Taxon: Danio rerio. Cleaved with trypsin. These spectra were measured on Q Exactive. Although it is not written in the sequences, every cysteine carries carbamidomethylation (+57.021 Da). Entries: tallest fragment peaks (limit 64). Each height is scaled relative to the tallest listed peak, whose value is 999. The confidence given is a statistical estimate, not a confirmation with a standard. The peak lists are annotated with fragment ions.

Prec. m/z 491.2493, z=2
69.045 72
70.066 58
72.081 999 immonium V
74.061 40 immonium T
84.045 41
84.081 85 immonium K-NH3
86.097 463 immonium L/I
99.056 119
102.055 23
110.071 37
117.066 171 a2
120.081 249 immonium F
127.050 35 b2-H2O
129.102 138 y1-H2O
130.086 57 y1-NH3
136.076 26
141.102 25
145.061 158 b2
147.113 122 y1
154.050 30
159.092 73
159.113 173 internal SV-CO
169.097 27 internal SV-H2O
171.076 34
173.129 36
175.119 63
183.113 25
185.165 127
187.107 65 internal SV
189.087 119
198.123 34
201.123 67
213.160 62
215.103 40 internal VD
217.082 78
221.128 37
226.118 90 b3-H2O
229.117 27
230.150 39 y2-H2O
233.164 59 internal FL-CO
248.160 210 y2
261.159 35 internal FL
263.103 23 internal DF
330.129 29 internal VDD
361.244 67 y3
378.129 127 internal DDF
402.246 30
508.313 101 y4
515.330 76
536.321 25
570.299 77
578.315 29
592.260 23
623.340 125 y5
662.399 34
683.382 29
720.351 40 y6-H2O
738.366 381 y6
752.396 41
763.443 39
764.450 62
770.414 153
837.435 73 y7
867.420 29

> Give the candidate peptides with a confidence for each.
GSVDDFLTK (near certain, 99%)

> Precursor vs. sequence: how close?
The error is +2.6 ppm, given a calculated m/z of 491.2480.

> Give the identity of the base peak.
The signal at m/z 72.081 corresponds to immonium V, namely the immonium ion of valine.